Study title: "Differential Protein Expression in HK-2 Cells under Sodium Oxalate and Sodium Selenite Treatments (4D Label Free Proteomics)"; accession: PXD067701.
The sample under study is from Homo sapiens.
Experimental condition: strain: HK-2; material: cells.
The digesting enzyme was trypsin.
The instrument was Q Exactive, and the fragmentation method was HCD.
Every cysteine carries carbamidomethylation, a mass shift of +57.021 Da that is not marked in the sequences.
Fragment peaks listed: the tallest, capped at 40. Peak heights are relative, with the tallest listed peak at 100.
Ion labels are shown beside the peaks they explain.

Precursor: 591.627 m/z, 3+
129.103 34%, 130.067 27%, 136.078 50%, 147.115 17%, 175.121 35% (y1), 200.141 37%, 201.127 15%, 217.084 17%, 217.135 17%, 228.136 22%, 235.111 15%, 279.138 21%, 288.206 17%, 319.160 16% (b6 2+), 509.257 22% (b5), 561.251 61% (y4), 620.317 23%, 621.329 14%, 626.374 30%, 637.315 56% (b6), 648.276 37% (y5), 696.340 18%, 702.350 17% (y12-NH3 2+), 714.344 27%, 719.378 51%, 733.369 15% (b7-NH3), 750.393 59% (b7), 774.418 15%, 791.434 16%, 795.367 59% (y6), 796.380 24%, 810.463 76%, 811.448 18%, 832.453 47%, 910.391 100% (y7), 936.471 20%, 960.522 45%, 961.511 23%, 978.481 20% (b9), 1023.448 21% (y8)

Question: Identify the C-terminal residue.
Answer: Residue: arginine (R).

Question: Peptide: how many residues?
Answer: Number of residues: 15.

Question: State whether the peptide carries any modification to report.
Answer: No.

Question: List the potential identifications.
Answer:
#1 SHQGVQLIDFSPCER, 0.99

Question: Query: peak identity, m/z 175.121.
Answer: The ion at m/z 175.121 is y1, corresponding to the last residue (R), charge 1+.

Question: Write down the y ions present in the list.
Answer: y1, y4, y5, y6, y7 and y8.

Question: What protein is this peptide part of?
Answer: Eukaryotic translation initiation factor 3 subunit B (EIF3B, P55884), residues 372 to 386.